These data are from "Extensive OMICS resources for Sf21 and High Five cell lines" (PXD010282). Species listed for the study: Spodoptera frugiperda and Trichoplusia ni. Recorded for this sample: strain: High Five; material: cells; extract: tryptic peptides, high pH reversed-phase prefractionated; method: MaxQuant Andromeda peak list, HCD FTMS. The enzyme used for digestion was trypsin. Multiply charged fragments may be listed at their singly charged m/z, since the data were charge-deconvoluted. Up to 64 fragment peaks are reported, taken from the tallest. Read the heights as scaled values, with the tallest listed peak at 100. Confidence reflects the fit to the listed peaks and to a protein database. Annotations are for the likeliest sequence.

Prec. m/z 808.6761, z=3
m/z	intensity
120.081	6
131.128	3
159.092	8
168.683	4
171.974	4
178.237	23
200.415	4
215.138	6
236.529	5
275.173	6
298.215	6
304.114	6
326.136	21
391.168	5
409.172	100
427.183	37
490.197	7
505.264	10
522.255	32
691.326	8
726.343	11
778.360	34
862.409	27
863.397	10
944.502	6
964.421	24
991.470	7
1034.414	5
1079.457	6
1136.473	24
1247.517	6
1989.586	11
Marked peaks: y(2) = 275.173, y(4) = 505.264, y(6) = 691.326, y(7) = 778.360, y(9) = 964.421, y(10) = 1079.457, y(11) = 1136.473, b(3) = 326.136, b(4) = 427.183, b(6) = 726.343, y(12)-NH3 = 1247.517, b(4)-H2O = 409.172, b(5)-H2O = 522.255, int. LT = 215.138, int. TSD = 304.114, int. WTSD = 490.197, W immonium = 159.092
Best hit: DN(-nh3)LTLWTSDMQGDGESGETEQK
Est. probability: 0.40
Other candidates: another sequence or form 0.60